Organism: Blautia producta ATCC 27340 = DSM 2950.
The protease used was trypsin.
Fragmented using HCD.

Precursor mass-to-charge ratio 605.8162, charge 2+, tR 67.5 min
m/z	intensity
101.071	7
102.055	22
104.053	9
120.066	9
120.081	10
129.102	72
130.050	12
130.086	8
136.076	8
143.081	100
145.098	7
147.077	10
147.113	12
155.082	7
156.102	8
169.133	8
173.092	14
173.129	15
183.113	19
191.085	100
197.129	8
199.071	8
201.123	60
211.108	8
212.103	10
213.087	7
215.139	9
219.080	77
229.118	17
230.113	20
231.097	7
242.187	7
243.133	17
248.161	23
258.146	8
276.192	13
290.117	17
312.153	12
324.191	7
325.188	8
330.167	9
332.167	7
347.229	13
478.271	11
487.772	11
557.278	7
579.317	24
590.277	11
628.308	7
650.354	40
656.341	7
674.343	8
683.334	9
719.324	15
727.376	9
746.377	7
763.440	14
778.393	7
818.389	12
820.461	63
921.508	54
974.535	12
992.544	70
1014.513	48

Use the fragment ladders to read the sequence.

In neutral form, the 2+ precursor at m/z 605.8162 has a mass of 1209.618 Da.

The y-ion series, read from the C-terminus, with a start of 19.018 (water plus a proton):
y1 147.113: +128.095 = K
y2 248.161: +101.048 = T
y3 347.229: +99.068 = V
y4 478.271: +131.042 = M
y5 579.317: +101.046 = T
y6 650.354: +71.037 = A
y7 763.440: +113.086 = L/I
y8 820.461: +57.021 = G
y9 921.508: +101.047 = T
y10 992.544: +71.036 = A
From: last y ion; to: whole peptide (MH+); difference: 218.08 = possibly A + M(+15.99), or M + S (order not shown)

With a proton (1.007) as the starting point, the b ladder from the N-terminus reads:
b2 219.080: +218.073 = possibly A + M(+15.99), or M + S (order not shown)
b3 290.117: +71.037 = A

These singly charged ions give only part of the sequence: <gap 218.073>ATGLATMVTK. Read L as L or I.

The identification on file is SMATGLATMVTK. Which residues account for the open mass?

SM weighs 218.073, for the gap of 218.073.
Peptide mass: 1209.610 Da (calculated).

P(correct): 90%
Peak assignments: y1 (147.113), y2 (248.161), y3 (347.229), y4 (478.271), y5 (579.317), y6 (650.354), y7 (763.440), y8 (820.461), y9 (921.508), y10 (992.544), b2 (219.080), b3 (290.117), y1-H2O (129.102), y1-NH3 (130.086), y10-H2O (974.535), y10-H2O^2 (487.772), a2 (191.085), internal AT-CO (145.098), internal AT-H2O (155.082), internal AT (173.092), internal VT-CO (173.129), internal VT-H2O (183.113), internal VT (201.123), internal ATG-H2O (212.103), internal ATG (230.113), internal TMV (332.167), immonium M (104.053)
Probably co-isolated: EVLESLKPVVEANEEK (3+, m/z 604.99): b2 (229.118), y5 (590.277), y6 (719.324), y7 (818.389), y9 (1014.513)